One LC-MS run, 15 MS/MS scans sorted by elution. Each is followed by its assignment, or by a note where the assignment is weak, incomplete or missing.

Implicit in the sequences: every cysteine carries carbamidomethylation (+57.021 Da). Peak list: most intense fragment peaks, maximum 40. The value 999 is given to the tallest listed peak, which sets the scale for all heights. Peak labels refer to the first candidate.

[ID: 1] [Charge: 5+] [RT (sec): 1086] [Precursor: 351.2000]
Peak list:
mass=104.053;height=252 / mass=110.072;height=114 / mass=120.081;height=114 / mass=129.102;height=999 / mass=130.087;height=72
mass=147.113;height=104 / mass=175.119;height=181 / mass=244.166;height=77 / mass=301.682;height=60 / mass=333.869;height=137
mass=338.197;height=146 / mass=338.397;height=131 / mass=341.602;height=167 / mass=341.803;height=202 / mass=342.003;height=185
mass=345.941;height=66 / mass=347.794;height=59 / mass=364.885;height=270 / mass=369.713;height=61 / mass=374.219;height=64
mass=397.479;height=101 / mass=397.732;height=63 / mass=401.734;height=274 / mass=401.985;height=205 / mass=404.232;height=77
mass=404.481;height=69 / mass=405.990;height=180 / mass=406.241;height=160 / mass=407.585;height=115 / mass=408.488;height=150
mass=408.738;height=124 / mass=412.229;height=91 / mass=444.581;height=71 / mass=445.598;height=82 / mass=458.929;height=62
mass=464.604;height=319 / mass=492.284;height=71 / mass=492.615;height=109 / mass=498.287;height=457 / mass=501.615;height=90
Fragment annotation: 104.05 immonium M, 175.12 y1, 347.79 parent-17^5+, 364.89 y8^3+, 407.59 y9^3+, 412.23 y6^2+, 445.60 y10^3+, 464.60 y11^3+, 498.29 y12^3+
Suggested sequence: MKTGNKIRYNSKRR (confidence 0.90)
Molecular formula: C73H130N28O20S

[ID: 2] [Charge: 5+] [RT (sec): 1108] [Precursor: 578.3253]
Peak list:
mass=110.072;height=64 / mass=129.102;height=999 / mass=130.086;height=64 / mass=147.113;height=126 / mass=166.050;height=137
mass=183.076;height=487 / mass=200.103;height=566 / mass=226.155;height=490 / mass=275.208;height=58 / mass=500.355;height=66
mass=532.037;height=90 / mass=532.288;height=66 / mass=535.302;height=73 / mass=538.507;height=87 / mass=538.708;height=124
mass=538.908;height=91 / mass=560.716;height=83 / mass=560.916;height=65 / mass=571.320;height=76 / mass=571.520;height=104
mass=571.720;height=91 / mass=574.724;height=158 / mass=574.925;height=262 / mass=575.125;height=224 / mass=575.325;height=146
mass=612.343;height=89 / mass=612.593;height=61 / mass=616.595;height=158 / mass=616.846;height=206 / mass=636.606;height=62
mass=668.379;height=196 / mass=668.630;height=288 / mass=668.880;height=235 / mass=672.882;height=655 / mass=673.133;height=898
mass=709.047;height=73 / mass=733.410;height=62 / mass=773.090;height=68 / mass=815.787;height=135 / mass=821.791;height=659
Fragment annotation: 110.07 immonium H, 129.10 y1-18, 130.09 y1-17, 147.11 y1, 183.08 b2-17, 200.10 b2, 275.21 y2, 500.36 y4, 538.51 y22^5+, 538.71 y22^5+ isotope, 538.91 y22^5+ 2nd isotope, 574.72 parent-18^5+, 574.93 parent-17^5+, 575.13 parent-17^5+ isotope, 575.33 parent-17^5+ 2nd isotope, 709.05 y17^3+, 733.41 y12^2+, 821.79 y20^3+
Suggested sequence: AQPKPLKHEQKHTLQQHQETPKKK (confidence 0.90)
Molecular formula: C127H211N41O36

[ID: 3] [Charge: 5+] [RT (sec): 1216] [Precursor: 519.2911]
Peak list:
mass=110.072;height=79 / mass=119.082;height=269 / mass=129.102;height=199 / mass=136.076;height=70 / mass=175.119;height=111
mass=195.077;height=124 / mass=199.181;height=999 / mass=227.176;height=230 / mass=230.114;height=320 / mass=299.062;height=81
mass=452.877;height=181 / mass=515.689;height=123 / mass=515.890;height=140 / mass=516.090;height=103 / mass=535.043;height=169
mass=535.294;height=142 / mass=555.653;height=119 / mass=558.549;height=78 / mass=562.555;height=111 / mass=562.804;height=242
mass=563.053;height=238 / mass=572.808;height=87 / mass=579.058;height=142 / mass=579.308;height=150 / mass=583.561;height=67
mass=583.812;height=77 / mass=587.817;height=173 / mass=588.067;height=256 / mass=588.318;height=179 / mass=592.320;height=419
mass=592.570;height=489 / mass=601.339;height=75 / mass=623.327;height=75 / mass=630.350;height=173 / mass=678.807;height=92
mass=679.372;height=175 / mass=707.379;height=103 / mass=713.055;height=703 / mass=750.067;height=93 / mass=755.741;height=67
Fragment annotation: 110.07 immonium H, 175.12 y1, 199.18 a2, 227.18 b2, 515.69 parent-18^5+, 515.89 parent-17^5+, 516.09 parent-17^5+ isotope, 555.65 y13^3+, 601.34 y14^3+, 630.35 y15^3+, 679.37 y16^3+, 713.06 y17^3+, 755.74 y18^3+
Suggested sequence: LITQTFSHHNQLAQKTRREKR (confidence 0.90)
Molecular formula: C111H186N40O32

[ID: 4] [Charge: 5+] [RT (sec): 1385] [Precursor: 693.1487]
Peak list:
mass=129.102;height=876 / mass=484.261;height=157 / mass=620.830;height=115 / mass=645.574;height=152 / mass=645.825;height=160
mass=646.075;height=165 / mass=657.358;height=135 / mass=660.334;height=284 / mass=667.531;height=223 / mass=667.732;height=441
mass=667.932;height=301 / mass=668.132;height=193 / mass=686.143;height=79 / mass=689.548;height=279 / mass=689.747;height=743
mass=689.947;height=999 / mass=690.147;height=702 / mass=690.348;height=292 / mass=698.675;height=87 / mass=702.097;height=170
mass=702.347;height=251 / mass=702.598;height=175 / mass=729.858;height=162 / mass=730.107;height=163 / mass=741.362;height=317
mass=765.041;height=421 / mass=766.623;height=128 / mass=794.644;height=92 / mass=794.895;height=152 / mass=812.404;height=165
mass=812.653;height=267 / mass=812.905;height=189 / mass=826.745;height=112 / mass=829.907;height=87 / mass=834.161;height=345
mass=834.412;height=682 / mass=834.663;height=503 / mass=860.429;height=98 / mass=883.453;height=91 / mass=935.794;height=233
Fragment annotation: 129.10 y1-18, 484.26 y11^3+, 620.83 b12^2+, 657.36 b6, 660.33 y17^3+, 667.53 y31^5+, 667.73 y31^5+ isotope, 667.93 y31^5+ 2nd isotope, 668.13 y31^5+ 3rd isotope, 689.55 parent-18^5+, 689.75 parent-17^5+, 689.95 parent-17^5+ isotope, 690.15 parent-17^5+ 2nd isotope, 690.35 parent-17^5+ 3rd isotope, 698.68 y18^3+, 741.36 y20^3+, 765.04 y21^3+, 826.75 y23^3+, 860.43 y24^3+, 883.45 b8, 935.79 y26^3+
Suggested sequence: KSALEQPETGKAGADGGTPTDRYNSYNRPRPK (confidence 0.90)
Molecular formula: C146H233N47O51

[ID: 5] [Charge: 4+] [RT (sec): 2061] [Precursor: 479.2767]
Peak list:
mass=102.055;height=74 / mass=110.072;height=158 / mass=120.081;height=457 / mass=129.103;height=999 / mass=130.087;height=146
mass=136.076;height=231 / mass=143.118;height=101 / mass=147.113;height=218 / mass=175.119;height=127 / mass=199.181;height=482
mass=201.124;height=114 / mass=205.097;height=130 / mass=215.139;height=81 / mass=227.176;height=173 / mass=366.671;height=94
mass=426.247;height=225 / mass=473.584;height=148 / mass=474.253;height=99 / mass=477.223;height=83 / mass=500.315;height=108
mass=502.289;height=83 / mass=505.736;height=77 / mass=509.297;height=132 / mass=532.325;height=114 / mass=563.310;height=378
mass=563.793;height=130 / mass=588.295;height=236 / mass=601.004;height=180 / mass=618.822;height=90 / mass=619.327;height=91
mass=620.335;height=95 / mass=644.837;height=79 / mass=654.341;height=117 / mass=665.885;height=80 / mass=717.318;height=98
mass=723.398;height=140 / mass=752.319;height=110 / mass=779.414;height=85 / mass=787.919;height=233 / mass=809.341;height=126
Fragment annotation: 102.06 immonium E, 129.10 y1-18, 130.09 y1-17, 147.11 y1, 199.18 a2, 227.18 b2, 563.31 y13^3+, 601.00 y14^3+, 665.89 y10^2+, 723.40 y11^2+, 787.92 y12^2+
Suggested sequence: ILIEDWKKAREEKQK (confidence 0.90)
Molecular formula: C86H144N24O25

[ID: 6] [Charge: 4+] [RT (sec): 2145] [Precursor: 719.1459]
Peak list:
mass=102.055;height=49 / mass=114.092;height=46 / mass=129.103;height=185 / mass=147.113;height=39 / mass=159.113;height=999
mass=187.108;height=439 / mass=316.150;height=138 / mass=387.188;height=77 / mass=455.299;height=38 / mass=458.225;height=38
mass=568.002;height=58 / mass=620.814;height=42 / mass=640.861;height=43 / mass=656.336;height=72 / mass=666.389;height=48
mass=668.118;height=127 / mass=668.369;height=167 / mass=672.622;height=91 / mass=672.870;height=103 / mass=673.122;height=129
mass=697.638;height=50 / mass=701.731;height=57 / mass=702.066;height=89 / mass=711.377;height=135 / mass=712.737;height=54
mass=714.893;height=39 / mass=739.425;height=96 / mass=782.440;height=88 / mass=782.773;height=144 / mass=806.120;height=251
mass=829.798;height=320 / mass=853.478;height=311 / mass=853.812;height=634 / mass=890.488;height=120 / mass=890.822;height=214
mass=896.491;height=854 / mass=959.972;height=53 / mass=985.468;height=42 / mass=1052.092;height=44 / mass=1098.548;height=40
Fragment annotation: 102.06 immonium E, 159.11 a2, 187.11 b2, 316.15 b3, 387.19 b4, 458.23 b5, 568.00 y14^3+, 666.39 y11^2+, 672.62 y24^4+, 672.87 y24^4+ isotope, 673.12 y24^4+ 2nd isotope, 701.73 y18^3+, 702.07 y18^3+ isotope, 714.89 parent-17^4+, 739.43 y19^3+, 782.44 y20^3+, 782.77 y20^3+ isotope, 806.12 y21^3+, 829.80 y22^3+, 853.48 y23^3+, 853.81 y23^3+ isotope, 896.49 y24^3+, 1052.09 y18^2+
Suggested sequence: SVEAAAELSAKDLKEKKEKVEEKASR (confidence 0.90)
Molecular formula: C122H213N35O44

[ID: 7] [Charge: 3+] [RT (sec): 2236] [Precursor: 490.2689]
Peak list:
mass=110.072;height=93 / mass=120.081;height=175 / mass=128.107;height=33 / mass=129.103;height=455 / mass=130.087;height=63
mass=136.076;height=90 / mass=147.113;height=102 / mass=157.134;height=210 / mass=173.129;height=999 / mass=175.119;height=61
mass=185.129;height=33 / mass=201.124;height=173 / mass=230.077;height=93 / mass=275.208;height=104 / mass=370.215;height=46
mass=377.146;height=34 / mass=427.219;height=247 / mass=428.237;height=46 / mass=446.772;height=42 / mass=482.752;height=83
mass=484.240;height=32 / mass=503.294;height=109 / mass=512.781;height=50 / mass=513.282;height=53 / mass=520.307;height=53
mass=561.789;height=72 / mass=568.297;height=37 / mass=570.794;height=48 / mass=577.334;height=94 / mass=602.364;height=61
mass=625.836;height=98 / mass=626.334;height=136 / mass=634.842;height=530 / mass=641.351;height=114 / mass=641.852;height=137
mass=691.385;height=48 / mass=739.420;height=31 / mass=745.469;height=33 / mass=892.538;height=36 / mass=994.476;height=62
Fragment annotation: 120.08 immonium F, 129.10 y1-18, 130.09 y1-17, 147.11 y1, 173.13 a2, 201.12 b2, 230.08 internal-DN, 275.21 y2, 377.15 internal-DNF, 446.77 y7^2+, 520.31 y8^2+, 577.33 y9^2+, 625.84 y10-18^2+, 626.33 y10-17^2+, 634.84 y10^2+, 691.39 y11^2+, 745.47 y6, 892.54 y7
Suggested sequence: SLDNFFAKRDKK (confidence 0.99)
Molecular formula: C66H105N19O19

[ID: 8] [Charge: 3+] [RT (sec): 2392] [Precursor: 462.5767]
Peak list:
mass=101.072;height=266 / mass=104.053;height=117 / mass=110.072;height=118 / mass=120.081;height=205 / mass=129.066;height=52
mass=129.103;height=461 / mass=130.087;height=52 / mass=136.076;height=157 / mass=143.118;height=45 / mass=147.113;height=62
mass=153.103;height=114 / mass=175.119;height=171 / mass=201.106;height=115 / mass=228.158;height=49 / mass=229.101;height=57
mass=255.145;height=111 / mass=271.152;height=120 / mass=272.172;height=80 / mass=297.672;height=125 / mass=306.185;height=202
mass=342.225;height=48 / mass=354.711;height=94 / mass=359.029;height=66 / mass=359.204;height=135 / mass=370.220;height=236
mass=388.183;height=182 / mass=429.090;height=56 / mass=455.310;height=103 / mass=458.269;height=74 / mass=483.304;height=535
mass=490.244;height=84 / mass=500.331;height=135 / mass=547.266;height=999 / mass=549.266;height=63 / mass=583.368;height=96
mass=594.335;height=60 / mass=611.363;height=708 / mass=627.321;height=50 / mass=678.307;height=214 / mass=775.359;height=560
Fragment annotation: 101.07 immonium Q, 104.05 immonium M, 175.12 y1, 201.11 internal-PM-28, 229.10 internal-PM, 255.15 y2-17, 271.15 b2, 272.17 y2, 297.67 b5-17^2+, 306.19 b5^2+, 342.23 a3, 354.71 b6^2+, 359.20 y3, 370.22 b3, 388.18 y7^2+, 455.31 a4, 483.30 b4, 490.24 y4, 547.27 y5, 549.27 b10-17^2+, 583.37 a5, 594.34 b5-17, 611.36 b5, 678.31 y6, 775.36 y7
Suggested sequence: NRVIQPMGMSPR (confidence 0.99)
Molecular formula: C57H100N20O16S2

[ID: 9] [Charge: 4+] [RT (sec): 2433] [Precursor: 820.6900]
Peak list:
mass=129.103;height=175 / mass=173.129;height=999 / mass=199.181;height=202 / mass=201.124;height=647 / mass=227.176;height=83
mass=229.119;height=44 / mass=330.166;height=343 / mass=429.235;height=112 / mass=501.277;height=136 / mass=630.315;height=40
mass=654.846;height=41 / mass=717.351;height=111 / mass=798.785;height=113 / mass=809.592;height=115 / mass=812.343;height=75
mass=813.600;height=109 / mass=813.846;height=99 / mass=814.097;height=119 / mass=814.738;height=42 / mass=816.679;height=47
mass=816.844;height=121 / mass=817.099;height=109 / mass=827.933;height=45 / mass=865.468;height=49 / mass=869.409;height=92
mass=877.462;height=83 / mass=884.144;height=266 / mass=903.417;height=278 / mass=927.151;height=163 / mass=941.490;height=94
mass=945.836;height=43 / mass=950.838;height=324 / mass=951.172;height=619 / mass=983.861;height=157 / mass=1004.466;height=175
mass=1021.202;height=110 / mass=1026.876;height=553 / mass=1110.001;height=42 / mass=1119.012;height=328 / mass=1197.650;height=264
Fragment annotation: 129.10 y1-18, 173.13 a2, 201.12 b2, 229.12 internal-VE, 330.17 b3, 429.24 b4, 654.85 y11-17^2+, 884.14 y24^3+, 927.15 y25^3+, 950.84 y26^3+, 951.17 y26^3+ isotope, 983.86 y27^3+, 1026.88 y28^3+, 1197.65 y10
Suggested sequence: TVEVAEGEAVRTPQSVTAKQPPEIDKKNEK via the M+1 peak (confidence 0.60)

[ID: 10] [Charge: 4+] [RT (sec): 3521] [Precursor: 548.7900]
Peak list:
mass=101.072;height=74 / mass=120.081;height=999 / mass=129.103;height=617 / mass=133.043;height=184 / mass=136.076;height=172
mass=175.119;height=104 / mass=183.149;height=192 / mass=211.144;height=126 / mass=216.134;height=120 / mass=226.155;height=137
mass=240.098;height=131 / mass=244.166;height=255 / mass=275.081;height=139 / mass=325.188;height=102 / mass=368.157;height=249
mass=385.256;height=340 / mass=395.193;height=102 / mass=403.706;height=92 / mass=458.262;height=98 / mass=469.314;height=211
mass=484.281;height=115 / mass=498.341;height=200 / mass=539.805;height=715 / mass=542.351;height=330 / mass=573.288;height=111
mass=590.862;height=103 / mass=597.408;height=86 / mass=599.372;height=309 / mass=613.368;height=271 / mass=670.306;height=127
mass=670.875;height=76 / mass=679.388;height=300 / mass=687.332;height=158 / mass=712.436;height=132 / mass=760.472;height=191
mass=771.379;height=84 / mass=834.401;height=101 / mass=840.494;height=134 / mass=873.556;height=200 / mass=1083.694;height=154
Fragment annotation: 120.08 immonium F, 129.10 y1-18, 133.04 immonium C(cam), 136.08 immonium Y, 183.15 internal-PI-28, 211.14 internal-PI, 216.13 b2, 226.16 y2-18, 244.17 y2, 275.08 internal-CN, 325.19 internal-NPI, 458.26 b4, 469.31 y4, 542.35 y9^2+, 573.29 b5, 590.86 y10-17^2+, 597.41 y5, 599.37 y10^2+, 670.31 b6-17, 670.88 y11-17^2+, 679.39 y11^2+, 687.33 b6, 712.44 internal-PIIYKP, 760.47 y6, 834.40 b7, 873.56 y7, 1083.69 y9
Suggested sequence: SKELDNFCNPIIYKPKPK via the M+1 peak (confidence 0.65) / SKELDNFCN(+0.98)PIIYKPKPK (confidence 0.15) / SKELDN(+0.98)FCNPIIYKPKPK (confidence 0.10)

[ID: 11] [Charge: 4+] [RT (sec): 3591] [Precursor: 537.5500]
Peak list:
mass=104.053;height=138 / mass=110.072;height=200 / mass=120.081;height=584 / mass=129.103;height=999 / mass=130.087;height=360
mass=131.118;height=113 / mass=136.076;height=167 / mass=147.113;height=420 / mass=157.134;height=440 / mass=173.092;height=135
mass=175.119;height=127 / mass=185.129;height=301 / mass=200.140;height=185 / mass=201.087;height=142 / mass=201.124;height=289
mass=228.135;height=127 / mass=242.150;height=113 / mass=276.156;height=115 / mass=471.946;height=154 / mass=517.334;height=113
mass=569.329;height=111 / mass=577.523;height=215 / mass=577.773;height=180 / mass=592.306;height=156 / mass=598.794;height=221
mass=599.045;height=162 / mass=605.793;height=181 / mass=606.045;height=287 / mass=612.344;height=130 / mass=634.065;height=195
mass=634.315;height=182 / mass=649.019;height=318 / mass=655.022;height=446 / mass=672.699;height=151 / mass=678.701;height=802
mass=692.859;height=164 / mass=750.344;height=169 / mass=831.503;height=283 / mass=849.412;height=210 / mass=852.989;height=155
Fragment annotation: 120.08 immonium F, 129.10 y1-18, 130.09 y1-17, 147.11 y1, 157.13 a2, 185.13 b2, 276.16 y2, 517.33 y4, 655.02 y16^3+, 678.70 y17^3+, 692.86 b12^2+, 852.99 y14^2+
Suggested sequence: LAEETEKLRAENVFLKEK (confidence 0.90)
Molecular formula: C95H159N25O31

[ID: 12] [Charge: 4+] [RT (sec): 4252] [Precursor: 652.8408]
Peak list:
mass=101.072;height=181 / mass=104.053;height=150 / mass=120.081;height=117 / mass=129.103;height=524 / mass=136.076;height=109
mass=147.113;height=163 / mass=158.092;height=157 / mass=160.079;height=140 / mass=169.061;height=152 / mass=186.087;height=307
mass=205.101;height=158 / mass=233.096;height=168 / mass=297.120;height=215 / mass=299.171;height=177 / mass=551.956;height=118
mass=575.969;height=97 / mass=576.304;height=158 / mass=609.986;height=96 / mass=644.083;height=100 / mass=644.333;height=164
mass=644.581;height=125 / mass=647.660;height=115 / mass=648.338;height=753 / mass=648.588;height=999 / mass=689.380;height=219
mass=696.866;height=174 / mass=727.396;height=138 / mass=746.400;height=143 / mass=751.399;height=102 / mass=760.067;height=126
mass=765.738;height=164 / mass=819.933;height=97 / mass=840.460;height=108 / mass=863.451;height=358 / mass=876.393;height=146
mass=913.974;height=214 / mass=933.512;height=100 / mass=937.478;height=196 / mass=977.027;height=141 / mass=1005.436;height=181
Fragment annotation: 101.07 a1, 129.10 y1-18, 136.08 immonium Y, 147.11 y1, 158.09 a2, 169.06 b2-17, 186.09 b2, 297.12 b3-17, 648.34 parent-18^4+, 648.59 parent-17^4+, 689.38 y17^3+, 727.40 y18^3+, 751.40 y6, 765.74 y19^3+, 840.46 y13^2+, 933.51 y15^2+, 937.48 y7, 977.03 y16^2+
Suggested sequence: QGQDNLSSVKETQKKWAEQYLK (confidence 0.90)
Molecular formula: C114H182N32O38

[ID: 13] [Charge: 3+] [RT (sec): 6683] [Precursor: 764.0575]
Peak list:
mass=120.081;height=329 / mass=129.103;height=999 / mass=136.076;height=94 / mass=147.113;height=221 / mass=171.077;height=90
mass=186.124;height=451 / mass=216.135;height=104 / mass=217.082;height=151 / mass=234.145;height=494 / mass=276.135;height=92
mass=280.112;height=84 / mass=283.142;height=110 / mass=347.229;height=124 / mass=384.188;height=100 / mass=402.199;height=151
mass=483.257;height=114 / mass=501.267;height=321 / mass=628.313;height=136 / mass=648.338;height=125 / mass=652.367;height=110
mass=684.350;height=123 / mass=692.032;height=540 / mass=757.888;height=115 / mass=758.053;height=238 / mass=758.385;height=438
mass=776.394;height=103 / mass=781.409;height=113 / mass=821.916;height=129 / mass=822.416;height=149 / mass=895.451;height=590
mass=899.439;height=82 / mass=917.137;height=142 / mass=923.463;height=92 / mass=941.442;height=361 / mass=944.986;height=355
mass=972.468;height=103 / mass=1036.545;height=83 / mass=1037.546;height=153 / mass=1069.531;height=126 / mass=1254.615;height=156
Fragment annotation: 120.08 immonium F, 129.10 y1-18, 147.11 y1, 186.12 internal-GK, 216.14 y2-18, 217.08 b2, 234.15 y2, 276.14 internal-FQ, 347.23 y3, 384.19 b4-18, 402.20 b4, 483.26 b5-18, 501.27 b5, 648.34 b6, 652.37 y6, 684.35 y12^2+, 692.03 y18^3+, 757.89 y13^2+, 758.05 parent-18^3+, 758.39 parent-17^3+, 776.39 b7, 781.41 y7, 821.92 y14^2+, 822.42 y14^2+ isotope, 895.45 y15^2+, 923.46 b8, 941.44 y8, 944.99 y16^2+, 972.47 b17^2+, 1036.55 b9, 1037.55 y18^2+, 1069.53 y9, 1254.62 y11
Suggested sequence: TDGKVFQFLNAKCESAFLSK (confidence 0.99)
Molecular formula: C103H160N26O31S

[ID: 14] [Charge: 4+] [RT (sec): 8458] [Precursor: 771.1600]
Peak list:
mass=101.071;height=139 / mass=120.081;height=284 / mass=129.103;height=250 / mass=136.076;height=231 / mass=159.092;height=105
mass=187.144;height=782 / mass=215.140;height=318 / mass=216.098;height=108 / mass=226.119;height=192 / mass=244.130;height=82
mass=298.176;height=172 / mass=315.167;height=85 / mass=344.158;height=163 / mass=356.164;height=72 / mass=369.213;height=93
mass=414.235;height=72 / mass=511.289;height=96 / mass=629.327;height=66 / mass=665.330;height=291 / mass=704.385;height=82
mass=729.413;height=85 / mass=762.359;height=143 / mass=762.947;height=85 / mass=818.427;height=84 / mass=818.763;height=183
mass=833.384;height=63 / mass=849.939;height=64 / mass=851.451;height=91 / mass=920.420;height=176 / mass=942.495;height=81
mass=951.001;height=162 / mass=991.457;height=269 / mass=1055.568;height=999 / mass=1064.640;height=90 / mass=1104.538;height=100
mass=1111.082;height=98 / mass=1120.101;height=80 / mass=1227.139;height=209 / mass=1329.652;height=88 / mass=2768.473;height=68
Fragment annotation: 101.07 immonium Q, 136.08 immonium Y, 187.14 a2, 215.14 b2, 216.10 internal-SGA, 226.12 internal-PQ, 244.13 internal-TAA, 298.18 b3-18, 315.17 internal-TAAA, 369.21 b4-18, 511.29 b6-18, 665.33 y12^2+, 762.36 y6, 818.76 y23^3+, 833.38 y7, 920.42 y8, 991.46 y9, 1055.57 y19^2+, 1104.54 y10, 1111.08 y20-18^2+, 1120.10 y20^2+, 1329.65 y12
Suggested sequence: TLTAAAVSGAQ(+0.98)PILSKLEPQIASASEYAHR (confidence 0.65) / TLTAAAVSGAQPILSKLEPQIASASEYAHR via the M+1 peak (confidence 0.25)

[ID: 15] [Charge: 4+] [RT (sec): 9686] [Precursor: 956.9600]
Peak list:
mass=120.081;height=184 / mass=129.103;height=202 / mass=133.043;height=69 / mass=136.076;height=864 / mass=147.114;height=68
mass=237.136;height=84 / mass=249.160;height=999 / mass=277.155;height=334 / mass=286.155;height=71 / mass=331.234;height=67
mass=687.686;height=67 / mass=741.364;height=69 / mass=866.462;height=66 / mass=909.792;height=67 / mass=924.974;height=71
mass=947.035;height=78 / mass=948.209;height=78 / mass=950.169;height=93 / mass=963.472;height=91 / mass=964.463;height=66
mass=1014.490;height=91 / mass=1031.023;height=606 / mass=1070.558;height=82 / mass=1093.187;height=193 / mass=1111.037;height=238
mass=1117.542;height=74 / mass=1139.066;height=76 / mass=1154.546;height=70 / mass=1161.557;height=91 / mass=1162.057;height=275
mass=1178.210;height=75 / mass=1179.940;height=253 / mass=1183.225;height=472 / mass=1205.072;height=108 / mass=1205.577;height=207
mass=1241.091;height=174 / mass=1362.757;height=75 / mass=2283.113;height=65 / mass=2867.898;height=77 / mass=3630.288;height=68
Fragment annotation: 120.08 immonium F, 129.10 y1-18, 133.04 immonium C(cam), 136.08 immonium Y, 147.11 y1, 249.16 a2, 277.16 b2, 331.23 y3, 687.69 y18^3+, 924.97 y16^2+, 1014.49 y26^3+, 1031.02 y18^2+, 1111.04 y19^2+, 1161.56 y20^2+, 1162.06 y20^2+ isotope, 1183.23 y31^3+, 1205.07 y21^2+, 1205.58 y21^2+ isotope, 1362.76 y12
Suggested sequence: YLSNAYAREEFASTCPDDEEIELAYEQVAKALK via the M+1 peak (confidence 0.90)
Molecular formula: C168H255N41O59S

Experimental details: The sample was taken from Homo sapiens. Sample details: strain: K562; material: cytoplasmic fraction; extract: total protein; method: nanoLC-MS/MS Q Exactive Plus, data-dependent; fraction: unfractionated. Peptides were generated by digestion with trypsin. Fragmentation mode: HCD.